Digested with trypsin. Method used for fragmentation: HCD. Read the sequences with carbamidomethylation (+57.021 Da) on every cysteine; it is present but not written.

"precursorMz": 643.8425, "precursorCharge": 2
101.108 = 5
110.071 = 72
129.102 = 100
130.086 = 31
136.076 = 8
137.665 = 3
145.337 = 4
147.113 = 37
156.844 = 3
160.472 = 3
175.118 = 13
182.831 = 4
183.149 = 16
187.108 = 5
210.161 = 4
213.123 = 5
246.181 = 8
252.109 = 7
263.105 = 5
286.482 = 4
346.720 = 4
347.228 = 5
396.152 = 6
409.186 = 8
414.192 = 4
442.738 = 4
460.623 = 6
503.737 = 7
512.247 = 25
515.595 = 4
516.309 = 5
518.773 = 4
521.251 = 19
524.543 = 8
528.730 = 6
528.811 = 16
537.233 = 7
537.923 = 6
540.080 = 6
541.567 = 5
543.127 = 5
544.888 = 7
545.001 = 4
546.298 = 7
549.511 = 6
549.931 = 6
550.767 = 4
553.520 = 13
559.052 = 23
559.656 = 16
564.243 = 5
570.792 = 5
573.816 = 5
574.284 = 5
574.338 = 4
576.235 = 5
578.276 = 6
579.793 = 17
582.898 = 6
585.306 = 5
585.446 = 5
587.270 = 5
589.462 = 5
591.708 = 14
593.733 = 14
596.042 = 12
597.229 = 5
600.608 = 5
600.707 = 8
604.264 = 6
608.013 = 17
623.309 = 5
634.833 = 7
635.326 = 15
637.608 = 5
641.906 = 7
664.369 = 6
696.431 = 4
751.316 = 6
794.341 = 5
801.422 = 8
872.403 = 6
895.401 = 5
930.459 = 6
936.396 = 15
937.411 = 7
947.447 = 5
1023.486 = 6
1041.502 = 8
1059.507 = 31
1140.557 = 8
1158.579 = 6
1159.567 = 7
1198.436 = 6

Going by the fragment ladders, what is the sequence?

Since the precursor at m/z 643.8425 has charge 2+, its neutral mass is 1285.670 Da.

Starting from water plus a proton (19.018), the y series reads from the C-terminus:
y1 147.113: +128.095 = K
y2 246.181: +99.068 = V
y3 347.228: +101.047 = T
y? 664.369: +317.141 = an open gap
y? 801.422: +137.053 = H
y? 930.459: +129.037 = E
y? 1059.507: +129.048 = E
y? 1158.579: +99.072 = V
From the final y ion to the whole peptide (MH+): 128.10 = K

b series from the N-terminal end, starting value H+ (1.007):
b? 623.309: +622.302 = an open gap
b? 1041.502: +418.193 = an open gap
b? 1140.557: +99.055 = V
Delta (MH+ - H2O - last b): 128.11 = K

Result: KVEEH[gap 317.141]TVK, incomplete where a mass is shown.

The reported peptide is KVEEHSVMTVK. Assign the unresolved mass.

SVM weighs 317.141, for the gap of 317.141.
Whole peptide: calculated 1285.670 Da, measured 1285.670.

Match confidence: secure, 99%
Fragment assignments: 147.113 y1 | 246.181 y2 | 347.228 y3 | 664.369 y6 | 801.422 y7 | 930.459 y8 | 1059.507 y9 | 1158.579 y10 | 579.793 y10^2 | 623.309 b5 | 1041.502 b9 | 521.251 b9^2 | 1140.557 b10 | 570.792 b10^2 | 129.102 y1-H2O | 130.086 y1-NH3 | 210.161 b2-H2O | 1023.486 b9-H2O | 512.247 b9-H2O^2 | 101.108 a1 | 634.833 p-H2O^2 | 635.326 p-NH3^2 | 396.152 int(EEH) | 110.071 immonium H